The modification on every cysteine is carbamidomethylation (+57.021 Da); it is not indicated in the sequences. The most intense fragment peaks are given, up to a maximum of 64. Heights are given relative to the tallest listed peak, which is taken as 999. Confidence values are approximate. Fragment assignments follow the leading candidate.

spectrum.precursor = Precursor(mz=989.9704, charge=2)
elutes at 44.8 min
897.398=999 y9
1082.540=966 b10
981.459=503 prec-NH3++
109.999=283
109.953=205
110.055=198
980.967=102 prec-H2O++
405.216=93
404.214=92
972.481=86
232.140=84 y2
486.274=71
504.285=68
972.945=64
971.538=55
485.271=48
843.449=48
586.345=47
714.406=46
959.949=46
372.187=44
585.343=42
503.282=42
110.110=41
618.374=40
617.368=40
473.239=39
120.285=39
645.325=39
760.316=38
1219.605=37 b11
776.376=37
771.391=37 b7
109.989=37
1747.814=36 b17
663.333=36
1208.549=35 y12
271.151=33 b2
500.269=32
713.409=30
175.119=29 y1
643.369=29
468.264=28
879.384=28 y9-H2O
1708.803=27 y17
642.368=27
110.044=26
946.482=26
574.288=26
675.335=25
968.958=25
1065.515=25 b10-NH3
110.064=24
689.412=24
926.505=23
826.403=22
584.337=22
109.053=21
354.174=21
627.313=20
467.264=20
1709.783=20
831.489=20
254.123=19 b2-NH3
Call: NRGVVMNPVDHPMGGGEGR (0.90)
Formula: C80H131N29O26S2 | Bonds covered: 6 of 18 | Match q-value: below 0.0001 | Measured neutral mass: 1977.926 Da

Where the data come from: Proteins were subjected to digestion with trypsin. Fragment spectra were generated by HCD and measured on Orbitrap Exploris 480.